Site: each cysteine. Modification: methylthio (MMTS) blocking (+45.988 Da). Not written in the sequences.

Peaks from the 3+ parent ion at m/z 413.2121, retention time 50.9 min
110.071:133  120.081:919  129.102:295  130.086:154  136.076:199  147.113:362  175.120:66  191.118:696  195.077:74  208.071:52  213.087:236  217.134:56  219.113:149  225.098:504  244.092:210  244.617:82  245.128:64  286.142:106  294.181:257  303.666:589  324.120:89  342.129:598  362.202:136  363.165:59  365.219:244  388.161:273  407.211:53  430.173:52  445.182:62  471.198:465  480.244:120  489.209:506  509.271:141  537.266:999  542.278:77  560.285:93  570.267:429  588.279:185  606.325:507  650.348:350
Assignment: SHYTVLGDAFK - 0.99
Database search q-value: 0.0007 | Source protein: RNA helicase (Rig1, A0A8I6GKW7) | Location: 830-840 | Observed mass: 1236.614 Da | Order not shown by the fragments: S1-H2
Explained peaks: imm. H = 110.071, imm. F = 120.081, y1-H2O = 129.102, y1-NH3 = 130.086, imm. Y = 136.076, y1 = 147.113, int(AF-CO) = 191.118, int(AF) = 219.113, b2 = 225.098, int(GDA) = 244.092, int(LGD) = 286.142, y2 = 294.181, y3 = 365.219, b3 = 388.161, precursor-H2O(3+) = 407.211, b4-H2O = 471.198, y4 = 480.244, b4 = 489.209, y5 = 537.266, a5 = 560.285, b5-H2O = 570.267, b5 = 588.279, y6 = 650.348

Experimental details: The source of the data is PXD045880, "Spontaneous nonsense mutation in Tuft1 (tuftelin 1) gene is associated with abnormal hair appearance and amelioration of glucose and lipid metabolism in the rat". The sample was prepared from Rattus norvegicus. Sample conditions: strain: BXH6 recombinant inbred; material: liver; genotype: wild type. For digestion, trypsin was used. Instrument used: Orbitrap Exploris 480. Fragmentation used: HCD.